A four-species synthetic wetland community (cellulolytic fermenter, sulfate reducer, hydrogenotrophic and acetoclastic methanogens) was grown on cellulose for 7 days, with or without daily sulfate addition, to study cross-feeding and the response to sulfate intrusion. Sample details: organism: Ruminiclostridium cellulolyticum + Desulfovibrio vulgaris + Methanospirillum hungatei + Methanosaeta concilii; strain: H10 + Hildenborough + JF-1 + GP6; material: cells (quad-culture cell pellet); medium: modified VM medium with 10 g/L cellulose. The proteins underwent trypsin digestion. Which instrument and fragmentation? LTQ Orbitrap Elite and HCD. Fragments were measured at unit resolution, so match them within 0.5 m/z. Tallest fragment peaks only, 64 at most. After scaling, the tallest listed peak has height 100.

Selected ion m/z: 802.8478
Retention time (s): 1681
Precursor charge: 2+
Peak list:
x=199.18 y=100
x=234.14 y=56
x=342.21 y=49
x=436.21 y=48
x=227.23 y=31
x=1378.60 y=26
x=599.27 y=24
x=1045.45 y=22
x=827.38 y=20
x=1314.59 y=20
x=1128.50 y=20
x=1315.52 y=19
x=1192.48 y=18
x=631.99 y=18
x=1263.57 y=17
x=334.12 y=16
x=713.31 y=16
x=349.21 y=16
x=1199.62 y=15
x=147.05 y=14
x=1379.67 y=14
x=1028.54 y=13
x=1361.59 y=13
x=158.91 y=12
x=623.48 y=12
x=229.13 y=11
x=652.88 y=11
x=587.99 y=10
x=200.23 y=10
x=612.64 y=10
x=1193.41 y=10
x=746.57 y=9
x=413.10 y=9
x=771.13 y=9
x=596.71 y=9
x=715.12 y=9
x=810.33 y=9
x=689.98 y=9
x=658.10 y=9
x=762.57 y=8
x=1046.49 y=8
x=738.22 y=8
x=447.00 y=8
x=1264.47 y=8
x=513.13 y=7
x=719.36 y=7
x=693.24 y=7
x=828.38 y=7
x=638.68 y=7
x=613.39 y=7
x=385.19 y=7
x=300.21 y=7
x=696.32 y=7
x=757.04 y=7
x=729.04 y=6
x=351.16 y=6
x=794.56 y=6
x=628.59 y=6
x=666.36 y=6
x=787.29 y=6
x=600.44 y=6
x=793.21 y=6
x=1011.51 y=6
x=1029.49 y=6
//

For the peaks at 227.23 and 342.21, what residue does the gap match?
They sit 114.98 apart, and that matches aspartate (D) (residue mass 115.03).

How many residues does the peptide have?
Residues: 13.

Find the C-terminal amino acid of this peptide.
The residue is lysine (K).

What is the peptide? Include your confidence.
LLDAM[Oxidation]W[Dioxidation]NNYSDSK [high]

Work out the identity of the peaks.
y1 at 147.05, a2 at 199.18, b2 at 227.23, y2 at 234.14, b3 at 342.21, y3 at 349.21, a4 at 385.19, y4 at 436.21, y9++ at 596.71, y5 at 599.27, y5 iso1 at 600.44, y10-H2O++ at 623.48, y11++ at 689.98, y6-NH3 at 696.32, y6 at 713.31, y12++ at 746.57, y7-NH3 at 810.33, y7 at 827.38, y7 iso1 at 828.38, y8 at 1045.45, y8 iso1 at 1046.49, y9 at 1192.48, y9 iso1 at 1193.41, y10 at 1263.57, y10 iso1 at 1264.47, y11-NH3 at 1361.59, y11 at 1378.60, y11 iso1 at 1379.67

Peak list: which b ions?
b2 and b3.